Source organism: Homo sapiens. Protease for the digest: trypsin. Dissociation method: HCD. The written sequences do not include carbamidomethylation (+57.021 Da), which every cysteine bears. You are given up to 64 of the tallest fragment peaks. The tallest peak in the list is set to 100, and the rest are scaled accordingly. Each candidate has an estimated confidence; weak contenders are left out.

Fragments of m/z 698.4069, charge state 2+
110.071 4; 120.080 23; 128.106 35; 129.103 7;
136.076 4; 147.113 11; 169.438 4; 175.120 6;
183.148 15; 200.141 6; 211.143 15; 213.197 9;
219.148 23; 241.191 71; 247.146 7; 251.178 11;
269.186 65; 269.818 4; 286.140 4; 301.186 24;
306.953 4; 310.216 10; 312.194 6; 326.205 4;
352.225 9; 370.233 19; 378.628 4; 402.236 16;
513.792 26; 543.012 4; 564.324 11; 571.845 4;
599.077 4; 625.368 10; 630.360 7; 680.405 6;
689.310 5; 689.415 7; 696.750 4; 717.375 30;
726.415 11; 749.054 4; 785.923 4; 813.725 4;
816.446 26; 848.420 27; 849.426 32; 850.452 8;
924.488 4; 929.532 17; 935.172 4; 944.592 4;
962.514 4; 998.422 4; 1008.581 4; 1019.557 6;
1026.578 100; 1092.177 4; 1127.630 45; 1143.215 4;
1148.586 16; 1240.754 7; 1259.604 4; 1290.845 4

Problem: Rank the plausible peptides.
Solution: (ac)-ILTPLVSLDTPGK (prob. 0.99)

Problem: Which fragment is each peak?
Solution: 1026.578 = y10, 241.191 = a2, 269.186 = b2, 1127.630 = y11, 128.106 = a1, 717.375 = y7, 816.446 = y8, 513.792 = y10 2+, 301.186 = y3, 370.233 = b3, 929.532 = y9, 402.236 = y4, 211.143 = internal-PL, 183.148 = internal-PL-CO, 564.324 = y11 2+, 251.178 = b2-H2O, 147.113 = y1, 352.225 = b3-H2O, 689.415 = parent-H2O 2+, 129.103 = y1-H2O, 312.194 = internal-LTP, 1008.581 = y10-H2O

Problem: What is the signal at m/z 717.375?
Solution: m/z 717.375 = y7; the last 7 residues (SLDTPGK), charge 1+.

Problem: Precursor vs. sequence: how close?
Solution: Error -2.0 ppm vs. calculated m/z 698.4083.